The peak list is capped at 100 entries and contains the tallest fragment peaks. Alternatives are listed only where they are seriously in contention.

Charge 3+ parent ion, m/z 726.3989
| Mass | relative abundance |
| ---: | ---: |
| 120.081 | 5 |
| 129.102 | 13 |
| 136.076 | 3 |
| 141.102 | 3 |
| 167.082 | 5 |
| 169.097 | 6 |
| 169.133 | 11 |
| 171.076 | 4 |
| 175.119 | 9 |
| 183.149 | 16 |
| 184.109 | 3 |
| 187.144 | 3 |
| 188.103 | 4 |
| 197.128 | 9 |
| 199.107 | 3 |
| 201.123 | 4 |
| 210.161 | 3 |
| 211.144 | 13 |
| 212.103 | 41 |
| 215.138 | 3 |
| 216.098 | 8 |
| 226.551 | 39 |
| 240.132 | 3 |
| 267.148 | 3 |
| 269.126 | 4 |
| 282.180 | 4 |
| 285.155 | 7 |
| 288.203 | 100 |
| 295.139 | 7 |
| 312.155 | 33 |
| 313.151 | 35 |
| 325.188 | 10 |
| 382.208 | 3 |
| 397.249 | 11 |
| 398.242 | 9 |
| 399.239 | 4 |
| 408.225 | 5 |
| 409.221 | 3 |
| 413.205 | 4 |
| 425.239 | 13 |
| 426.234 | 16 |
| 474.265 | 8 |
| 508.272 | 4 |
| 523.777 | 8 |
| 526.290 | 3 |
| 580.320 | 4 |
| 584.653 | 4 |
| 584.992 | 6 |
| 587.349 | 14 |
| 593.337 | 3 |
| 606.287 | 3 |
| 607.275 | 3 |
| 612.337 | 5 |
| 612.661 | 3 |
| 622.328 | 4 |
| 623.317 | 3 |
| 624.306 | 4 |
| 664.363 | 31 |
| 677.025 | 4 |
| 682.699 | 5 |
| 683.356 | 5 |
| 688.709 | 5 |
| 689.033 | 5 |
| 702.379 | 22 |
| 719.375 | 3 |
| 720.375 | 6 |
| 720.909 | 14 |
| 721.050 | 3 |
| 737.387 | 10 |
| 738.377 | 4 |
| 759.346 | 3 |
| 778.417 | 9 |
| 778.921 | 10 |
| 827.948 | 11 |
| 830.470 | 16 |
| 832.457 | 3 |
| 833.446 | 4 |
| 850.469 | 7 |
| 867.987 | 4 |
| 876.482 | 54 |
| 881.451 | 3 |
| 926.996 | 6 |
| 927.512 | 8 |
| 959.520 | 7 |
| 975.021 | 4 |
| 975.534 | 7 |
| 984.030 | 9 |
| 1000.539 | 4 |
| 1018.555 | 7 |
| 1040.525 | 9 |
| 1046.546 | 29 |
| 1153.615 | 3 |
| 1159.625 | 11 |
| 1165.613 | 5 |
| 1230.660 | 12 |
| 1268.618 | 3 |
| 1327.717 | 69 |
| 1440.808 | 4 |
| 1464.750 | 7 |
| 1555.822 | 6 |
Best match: LPNTPVDLPALSEKDIADLR (prob. 0.99)
Bonds covered: 17 of 19 | Protein: Pyruvate kinase (FOMPIDRAFT_87594, S8EID1) | Location: 205-224 | Cleavage: one end was not made by the enzyme
Assigned peaks: 175.119 [y1], 288.203 [y2], 474.265 [y4], 587.349 [y5], 702.379 [y6], 830.470 [y7], 959.520 [y8], 1046.546 [y9], 523.777 [y9^2+], 1159.625 [y10], 580.320 [y10^2+], 1230.660 [y11], 1327.717 [y12], 664.363 [y12^2+], 1440.808 [y13], 720.909 [y13^2+], 1555.822 [y14], 778.417 [y14^2+], 827.948 [y15^2+], 876.482 [y16^2+], 926.996 [y17^2+], 984.030 [y18^2+], 211.144 [b2], 325.188 [b3], 426.234 [b4], 737.387 [b7], 850.469 [b8], 1018.555 [b10], 975.021 [y18-H2O^2+], 408.225 [b4-H2O], 719.375 [b7-H2O], 832.457 [b8-H2O], 833.446 [b8-NH3], 1000.539 [b10-H2O], 183.149 [a2], 398.242 [a4], 141.102 [internal PA-CO], 169.097 [internal PA], 169.133 [internal PV-CO], 184.109 [internal PN-CO], 188.103 [internal NT-CO], 197.128 [internal PV], 199.107 [internal TP], 201.123 [internal LS], 212.103 [internal PN], 216.098 [internal NT], 282.180 [internal LPA], 295.139 [internal PNT-H2O], 312.155 [internal PVD], 313.151 [internal PNT], 413.205 [internal TPVD], 425.239 [internal PVDL], 778.921 [y14^2+ isotope]

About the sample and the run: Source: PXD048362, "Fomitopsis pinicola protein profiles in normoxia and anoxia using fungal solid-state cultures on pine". The sample comes from Fomitopsis pinicola. Shotgun proteomics compared the brown-rot fungus Fomitopsis pinicola grown in solid-state culture on pine wood under normoxia (air) and anoxia (nitrogen). The aim was to characterise the molecular changes, including wood-degrading enzymes, induced by each atmosphere. Proteins were proteolysed with trypsin. The instrument used was Orbitrap Exploris 480.